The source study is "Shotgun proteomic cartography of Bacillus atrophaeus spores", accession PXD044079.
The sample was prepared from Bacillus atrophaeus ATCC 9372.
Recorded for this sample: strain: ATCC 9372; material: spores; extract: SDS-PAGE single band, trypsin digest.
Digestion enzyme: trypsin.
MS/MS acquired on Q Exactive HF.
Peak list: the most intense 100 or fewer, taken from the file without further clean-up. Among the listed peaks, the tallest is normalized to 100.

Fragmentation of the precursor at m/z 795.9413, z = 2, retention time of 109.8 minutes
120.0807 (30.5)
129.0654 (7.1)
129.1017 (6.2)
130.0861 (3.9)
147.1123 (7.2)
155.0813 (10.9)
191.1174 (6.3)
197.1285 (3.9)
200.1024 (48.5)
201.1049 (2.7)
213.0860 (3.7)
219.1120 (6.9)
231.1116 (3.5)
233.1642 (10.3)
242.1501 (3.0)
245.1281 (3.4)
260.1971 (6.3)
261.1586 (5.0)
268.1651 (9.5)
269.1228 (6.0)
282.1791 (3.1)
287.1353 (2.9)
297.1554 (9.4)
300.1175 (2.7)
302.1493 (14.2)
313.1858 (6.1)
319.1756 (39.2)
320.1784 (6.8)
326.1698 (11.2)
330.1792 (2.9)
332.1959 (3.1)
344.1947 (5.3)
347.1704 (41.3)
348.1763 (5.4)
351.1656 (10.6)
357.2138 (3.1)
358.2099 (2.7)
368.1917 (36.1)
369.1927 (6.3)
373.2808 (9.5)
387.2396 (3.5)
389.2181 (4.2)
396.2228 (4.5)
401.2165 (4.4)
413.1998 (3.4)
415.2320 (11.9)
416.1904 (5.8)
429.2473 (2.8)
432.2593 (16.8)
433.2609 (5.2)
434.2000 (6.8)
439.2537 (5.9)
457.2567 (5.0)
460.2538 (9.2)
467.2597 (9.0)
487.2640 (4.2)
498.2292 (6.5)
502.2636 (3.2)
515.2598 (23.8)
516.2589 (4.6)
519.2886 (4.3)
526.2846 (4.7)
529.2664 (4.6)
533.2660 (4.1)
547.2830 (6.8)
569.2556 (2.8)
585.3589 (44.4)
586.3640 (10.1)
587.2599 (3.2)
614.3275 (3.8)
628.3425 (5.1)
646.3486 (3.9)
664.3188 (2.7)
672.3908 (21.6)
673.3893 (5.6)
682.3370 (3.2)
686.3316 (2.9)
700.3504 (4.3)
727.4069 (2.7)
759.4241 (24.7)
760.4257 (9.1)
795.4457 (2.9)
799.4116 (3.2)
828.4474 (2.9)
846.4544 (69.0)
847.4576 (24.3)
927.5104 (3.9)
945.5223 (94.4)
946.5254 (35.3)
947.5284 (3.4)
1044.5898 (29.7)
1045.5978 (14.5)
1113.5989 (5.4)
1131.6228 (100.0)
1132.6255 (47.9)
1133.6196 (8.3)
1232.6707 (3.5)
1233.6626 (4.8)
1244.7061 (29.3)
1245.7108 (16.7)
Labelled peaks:
| m/z | ion |
|---|---|
| 147.1123 | y1 |
| 260.1971 | y2 |
| 373.2808 | y3 |
| 585.3589 | y5 |
| 672.3908 | y6 |
| 759.4241 | y7 |
| 846.4544 | y8 |
| 945.5223 | y9 |
| 1044.5898 | y10 |
| 1131.6228 | y11 |
| 1244.7061 | y12 |
| 129.0654 | b2 |
| 200.1024 | b3 |
| 347.1704 | b4 |
| 460.2538 | b5 |
| 547.2830 | b6 |
| 646.3486 | b7 |
| 129.1017 | y1-H2O |
| 130.0861 | y1-NH3 |
| 828.4474 | y8-H2O |
| 927.5104 | y9-H2O |
| 628.3425 | b7-H2O |
| 727.4069 | b8-H2O |
| 319.1756 | a4 |
| 432.2593 | a5 |
| 519.2886 | a6 |
| 191.1174 | int AF-CO |
| 213.0860 | int PD |
| 219.1120 | int AF |
| 233.1642 | int FI-CO |
| 261.1586 | int FI |
| 300.1175 | int SPD |
| 326.1698 | int PDL |
| 332.1959 | int AFI |
| 413.1998 | int SPDL |
| 439.2537 | int PDLL |
| 120.0807 | Imm-F |
| 201.1049 | b3 M+1 |
| 320.1784 | a4 M+1 |
| 348.1763 | b4 M+1 |
| 433.2609 | a5 M+1 |
| 586.3640 | y5 M+1 |
| 673.3893 | y6 M+1 |
| 760.4257 | y7 M+1 |
| 847.4576 | y8 M+1 |
| 946.5254 | y9 M+1 |
| 947.5284 | y9 M+2 |
| 1045.5978 | y10 M+1 |
| 1132.6255 | y11 M+1 |
| 1133.6196 | y11 M+2 |
| 1245.7108 | y12 M+1 |
Candidate: GAAFISVVSSSPDLLK
ID confidence: 99%
PTMs: none; Molecular formula: C72H119N17O23; Calculated monoisotopic mass: 1589.8665 Da; Error: +1.0 ppm; Intensity explained: 76%; Backbone bonds with an ion: 13 of 15; From protein: Aminopeptidase (BATR1942_04990, A0ABM5LW09); Order taken from the database: G1-A2, P12-D13